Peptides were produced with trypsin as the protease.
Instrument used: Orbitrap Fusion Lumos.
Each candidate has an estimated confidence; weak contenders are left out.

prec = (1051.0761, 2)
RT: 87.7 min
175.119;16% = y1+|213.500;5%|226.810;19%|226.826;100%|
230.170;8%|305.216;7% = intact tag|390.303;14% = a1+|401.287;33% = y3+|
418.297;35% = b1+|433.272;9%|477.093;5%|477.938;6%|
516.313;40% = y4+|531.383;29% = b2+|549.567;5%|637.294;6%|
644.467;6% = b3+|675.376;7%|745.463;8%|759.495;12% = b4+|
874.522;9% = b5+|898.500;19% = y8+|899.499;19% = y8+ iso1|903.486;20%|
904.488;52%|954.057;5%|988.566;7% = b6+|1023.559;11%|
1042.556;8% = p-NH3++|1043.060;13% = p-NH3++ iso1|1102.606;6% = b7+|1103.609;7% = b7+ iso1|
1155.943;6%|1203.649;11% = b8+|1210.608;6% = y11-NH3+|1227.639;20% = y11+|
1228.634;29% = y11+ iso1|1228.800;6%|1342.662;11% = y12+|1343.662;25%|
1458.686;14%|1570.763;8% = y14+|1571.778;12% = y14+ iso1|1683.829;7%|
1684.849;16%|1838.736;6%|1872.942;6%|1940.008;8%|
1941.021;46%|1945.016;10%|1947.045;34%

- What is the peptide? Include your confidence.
  1. (tmtpro)-LLLDDNNTPGLDDILR | confident, 99%

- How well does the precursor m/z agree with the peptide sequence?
  The deviation from the calculated m/z of 1051.0766 is -0.5 ppm.

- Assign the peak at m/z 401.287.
  The peak at m/z 401.287 is the ion y3+, which here means the last 3 residues (ILR), charge 1+.

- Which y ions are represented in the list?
  y1, y3, y4, y8, y11, y12 and y14.